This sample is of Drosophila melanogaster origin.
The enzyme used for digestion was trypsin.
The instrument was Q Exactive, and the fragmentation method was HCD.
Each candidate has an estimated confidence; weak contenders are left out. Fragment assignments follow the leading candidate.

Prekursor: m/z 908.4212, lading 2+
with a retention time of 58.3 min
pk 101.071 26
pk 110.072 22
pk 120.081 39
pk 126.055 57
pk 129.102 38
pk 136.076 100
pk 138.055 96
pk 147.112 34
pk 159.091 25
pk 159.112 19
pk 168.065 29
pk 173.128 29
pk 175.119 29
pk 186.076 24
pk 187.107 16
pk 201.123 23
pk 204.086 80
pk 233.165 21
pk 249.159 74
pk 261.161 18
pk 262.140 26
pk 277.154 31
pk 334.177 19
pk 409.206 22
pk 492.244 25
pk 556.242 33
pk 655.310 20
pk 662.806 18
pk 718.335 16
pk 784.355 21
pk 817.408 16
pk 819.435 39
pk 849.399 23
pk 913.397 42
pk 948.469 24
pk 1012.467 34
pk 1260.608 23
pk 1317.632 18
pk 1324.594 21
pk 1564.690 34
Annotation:
147.112  y1 +K
262.140  y2 +D
409.206  y3 +F
556.242  y4 +M[Oxidation]
655.310  y5 +V
784.355  y6 +E
913.397  y7 +E
1012.467  y8 +V
1324.594  y11 +PSQ
662.806  y11^2
277.154  b2 +LY
334.177  b3 +G
492.244  b5 +TG
1260.608  b12
129.102  y1-H2O
849.399  y7-CH4SO
948.469  y8-CH4SO
1317.632  y12-CH4SO
249.159  a2
101.071  imm. Q
120.081  imm. F
136.076  imm. Y
Candidates: {"LYGTGPSQVEEVM[Oxidation]FDK": "90%"}
PTMs: oxidation on M13; Cleavages seen: 11 of 15; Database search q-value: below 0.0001